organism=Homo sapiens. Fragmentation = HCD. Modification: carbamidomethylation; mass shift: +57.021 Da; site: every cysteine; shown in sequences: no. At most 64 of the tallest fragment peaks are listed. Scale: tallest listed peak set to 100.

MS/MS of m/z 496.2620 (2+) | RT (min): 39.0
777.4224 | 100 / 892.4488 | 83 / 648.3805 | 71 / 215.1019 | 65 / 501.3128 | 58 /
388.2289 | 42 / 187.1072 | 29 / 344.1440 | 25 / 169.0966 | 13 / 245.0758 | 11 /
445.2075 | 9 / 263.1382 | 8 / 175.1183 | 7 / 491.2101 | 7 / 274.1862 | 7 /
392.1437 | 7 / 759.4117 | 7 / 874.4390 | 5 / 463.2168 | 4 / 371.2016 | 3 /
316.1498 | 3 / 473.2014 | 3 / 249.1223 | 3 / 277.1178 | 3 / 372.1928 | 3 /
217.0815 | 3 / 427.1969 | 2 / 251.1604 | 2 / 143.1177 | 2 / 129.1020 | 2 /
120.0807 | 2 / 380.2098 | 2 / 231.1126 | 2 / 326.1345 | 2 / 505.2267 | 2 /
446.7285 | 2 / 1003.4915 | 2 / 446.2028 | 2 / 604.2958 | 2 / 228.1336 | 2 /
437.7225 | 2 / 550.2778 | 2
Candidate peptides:
1) VDEFINVR - 0.99
Elemental formula: C44H70N12O14 | Matched intensity: 92% | Species: Homo sapiens | Measured neutral mass: 990.509 Da | Residues the ladder does not order: none
Matched peaks: Imm-F 120.0807 | y1 175.1183 | a2 187.1072 | b2 215.1019 | internal-DE-CO 217.0815 | internal-IN 228.1336 | internal-DE 245.0758 | internal-EF-CO 249.1223 | y4^2 251.1604 | y2 274.1862 | internal-EF 277.1178 | a3 316.1498 | b3-H2O 326.1345 | b3 344.1440 | y3-NH3 371.2016 | y6-H2O^2 380.2098 | y3 388.2289 | internal-DEF 392.1437 | y7-H2O^2 437.7225 | y7^2 446.7285 | a4 463.2168 | b4-H2O 473.2014 | b4 491.2101 | y4 501.3128 | internal-DEFI 505.2267 | b5 604.2958 | y5 648.3805 | y6-H2O 759.4117 | y6 777.4224 | y7-H2O 874.4390 | y7 892.4488